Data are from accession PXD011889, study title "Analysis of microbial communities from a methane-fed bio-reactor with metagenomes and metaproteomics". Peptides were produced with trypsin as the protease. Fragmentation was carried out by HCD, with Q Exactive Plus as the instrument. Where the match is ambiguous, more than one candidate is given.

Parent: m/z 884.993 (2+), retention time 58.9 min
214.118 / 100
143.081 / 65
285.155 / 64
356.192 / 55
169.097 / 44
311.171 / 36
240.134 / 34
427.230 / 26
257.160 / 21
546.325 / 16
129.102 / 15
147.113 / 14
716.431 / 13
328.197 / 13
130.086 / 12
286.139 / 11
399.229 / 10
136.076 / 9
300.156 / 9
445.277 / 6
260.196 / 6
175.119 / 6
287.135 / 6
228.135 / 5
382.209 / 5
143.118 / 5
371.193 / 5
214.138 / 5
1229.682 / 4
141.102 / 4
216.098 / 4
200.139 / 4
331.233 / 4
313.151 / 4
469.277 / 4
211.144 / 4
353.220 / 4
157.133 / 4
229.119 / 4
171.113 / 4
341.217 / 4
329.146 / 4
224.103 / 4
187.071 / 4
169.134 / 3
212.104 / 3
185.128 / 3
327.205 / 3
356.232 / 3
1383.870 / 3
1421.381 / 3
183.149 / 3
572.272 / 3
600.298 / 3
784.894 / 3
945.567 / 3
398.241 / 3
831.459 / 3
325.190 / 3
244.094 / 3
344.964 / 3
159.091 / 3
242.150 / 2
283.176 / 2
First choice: AAAAAAVDAVLDAITNALK
Chance of being right: 99%
Could also be: none
Elemental formula: C77H133N21O26
Matched intensity: 64%
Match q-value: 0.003
Protein: Transcriptional regulator (LMG27198_08230, A0A9W6GS16)
Residues: 19-37
Measured neutral mass: 1767.971 Da
Residues the ladder does not order: V7-I14
Peak labels:
214.118 / 100 <b3>
143.081 / 65 <b2>
285.155 / 64 <b4>
356.192 / 55 <b5>
169.097 / 44 <?>
311.171 / 36 <?>
240.134 / 34 <?>
427.230 / 26 <b6>
257.160 / 21 <a4>
546.325 / 16 <y5>
129.102 / 15 <y1-H2O>
147.113 / 14 <y1>
716.431 / 13 <?>
328.197 / 13 <a5>
130.086 / 12 <y1-NH3>
286.139 / 11 <int. AVD>
399.229 / 10 <?>
136.076 / 9 <?>
300.156 / 9 <int. LDA>
445.277 / 6 <y4>
260.196 / 6 <y2>
175.119 / 6 <?>
287.135 / 6 <int. TNA>
228.135 / 5 <?>
382.209 / 5 <?>
143.118 / 5 <int. AV-CO>
371.193 / 5 <?>
214.138 / 5 <?>
1229.682 / 4 <?>
141.102 / 4 <?>
216.098 / 4 <int. TN>
200.139 / 4 <?>
331.233 / 4 <y3>
313.151 / 4 <?>
469.277 / 4 <?>
211.144 / 4 <?>
353.220 / 4 <?>
157.133 / 4 <int. AI-CO>
229.119 / 4 <int. LD>
171.113 / 4 <int. AV>
341.217 / 4 <?>
329.146 / 4 <?>
224.103 / 4 <?>
187.071 / 4 <int. DA>
169.134 / 3 <?>
212.104 / 3 <?>
185.128 / 3 <int. AI>
327.205 / 3 <?>
356.232 / 3 <?>
1383.870 / 3 <?>
1421.381 / 3 <?>
183.149 / 3 <?>
572.272 / 3 <?>
600.298 / 3 <?>
784.894 / 3 <?>
945.567 / 3 <?>
398.241 / 3 <?>
831.459 / 3 <?>
325.190 / 3 <?>
244.094 / 3 <?>
344.964 / 3 <?>
159.091 / 3 <?>
242.150 / 2 <int. AAV>
283.176 / 2 <?>